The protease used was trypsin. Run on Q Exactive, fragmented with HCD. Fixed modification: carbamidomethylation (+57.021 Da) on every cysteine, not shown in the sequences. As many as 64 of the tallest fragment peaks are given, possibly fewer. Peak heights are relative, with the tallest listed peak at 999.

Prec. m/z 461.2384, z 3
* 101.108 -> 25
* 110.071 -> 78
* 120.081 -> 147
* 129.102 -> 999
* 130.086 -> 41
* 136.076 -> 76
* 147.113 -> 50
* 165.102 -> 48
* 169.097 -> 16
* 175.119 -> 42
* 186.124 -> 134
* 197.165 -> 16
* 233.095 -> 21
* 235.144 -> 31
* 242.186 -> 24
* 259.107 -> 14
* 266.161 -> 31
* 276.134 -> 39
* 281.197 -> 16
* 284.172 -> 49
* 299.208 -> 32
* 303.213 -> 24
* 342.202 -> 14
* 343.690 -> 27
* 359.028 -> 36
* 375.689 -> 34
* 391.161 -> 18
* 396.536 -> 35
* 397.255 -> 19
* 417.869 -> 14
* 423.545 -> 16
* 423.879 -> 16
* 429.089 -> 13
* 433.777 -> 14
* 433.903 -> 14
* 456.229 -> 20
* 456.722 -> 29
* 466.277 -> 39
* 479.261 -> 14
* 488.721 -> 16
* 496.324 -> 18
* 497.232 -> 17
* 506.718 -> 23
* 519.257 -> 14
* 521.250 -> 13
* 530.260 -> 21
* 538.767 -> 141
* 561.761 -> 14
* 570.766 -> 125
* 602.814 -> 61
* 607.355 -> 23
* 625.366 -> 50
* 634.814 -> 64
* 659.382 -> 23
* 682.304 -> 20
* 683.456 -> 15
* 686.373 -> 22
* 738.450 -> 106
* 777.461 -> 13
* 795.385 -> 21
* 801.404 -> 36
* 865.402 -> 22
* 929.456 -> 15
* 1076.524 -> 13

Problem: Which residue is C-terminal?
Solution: K (lysine).

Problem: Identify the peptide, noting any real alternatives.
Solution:
1. IKFQDM[+15.9949]HYRK (prob. 0.90)

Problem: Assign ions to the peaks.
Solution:
mz,ion
129.102,y1-H2O
120.081,imm. F
538.767,y8-CH4SO++
186.124,b3-H2O++
570.766,y8++
110.071,imm. H
136.076,imm. Y
634.814,y9++
602.814,y9-CH4SO++
147.113,y1
130.086,y1-NH3
466.277,y3
801.404,y6-CH4SO
375.689,y5++
343.690,y5-CH4SO++
101.108,imm. K
303.213,y2
242.186,b2
865.402,y6
686.373,y5-CH4SO
391.161,internal FQD
497.232,y7++
423.879,y9+++ isotope
488.721,y7-NH3++
423.545,y9+++
929.456,y7-CH4SO
561.761,y8-H2O++
519.257,internal KFQD
1076.524,y8-CH4SO